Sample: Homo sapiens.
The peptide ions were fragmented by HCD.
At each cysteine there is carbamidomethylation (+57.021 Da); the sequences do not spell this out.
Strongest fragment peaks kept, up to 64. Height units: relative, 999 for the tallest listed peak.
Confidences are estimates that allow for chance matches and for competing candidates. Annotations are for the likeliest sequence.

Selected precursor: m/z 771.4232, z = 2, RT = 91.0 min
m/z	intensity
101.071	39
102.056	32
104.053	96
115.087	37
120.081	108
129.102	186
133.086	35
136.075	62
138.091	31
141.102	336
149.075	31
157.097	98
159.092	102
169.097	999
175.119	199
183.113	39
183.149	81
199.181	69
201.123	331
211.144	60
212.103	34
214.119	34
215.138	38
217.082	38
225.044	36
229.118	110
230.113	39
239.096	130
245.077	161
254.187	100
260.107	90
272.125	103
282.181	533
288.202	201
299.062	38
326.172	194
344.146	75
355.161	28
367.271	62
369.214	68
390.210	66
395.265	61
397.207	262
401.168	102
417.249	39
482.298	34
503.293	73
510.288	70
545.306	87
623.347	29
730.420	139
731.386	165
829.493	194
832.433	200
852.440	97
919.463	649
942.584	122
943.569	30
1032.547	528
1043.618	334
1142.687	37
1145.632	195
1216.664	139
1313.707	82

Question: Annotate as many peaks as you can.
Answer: 175.119 = y1; 288.202 = y2; 417.249 = y3; 545.306 = y4; 731.386 = y5; 832.433 = y6; 919.463 = y7; 1032.547 = y8; 1145.632 = y9; 1216.664 = y10; 1313.707 = y11; 229.118 = b2; 326.172 = b3; 397.207 = b4; 510.288 = b5; 201.123 = a2; 369.214 = a4; 482.298 = a5; 141.102 = int. PA-28; 169.097 = int. PA; 183.149 = int. LP-28; 211.144 = int. LP; 282.181 = int. LPA; 395.265 = int. LPAI; 101.071 = Imm-Q; 102.056 = Imm-E; 159.092 = Imm-W

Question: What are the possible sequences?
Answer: DLPAIISTWQELR [99%]

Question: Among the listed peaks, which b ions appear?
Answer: b2, b3, b4 and b5.

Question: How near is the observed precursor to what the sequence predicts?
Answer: The deviation from the calculated m/z of 771.4197 is +4.5 ppm.

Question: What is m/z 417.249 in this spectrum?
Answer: The peak at m/z 417.249 comes from y3, that is, the last 3 residues (ELR), charge 1+.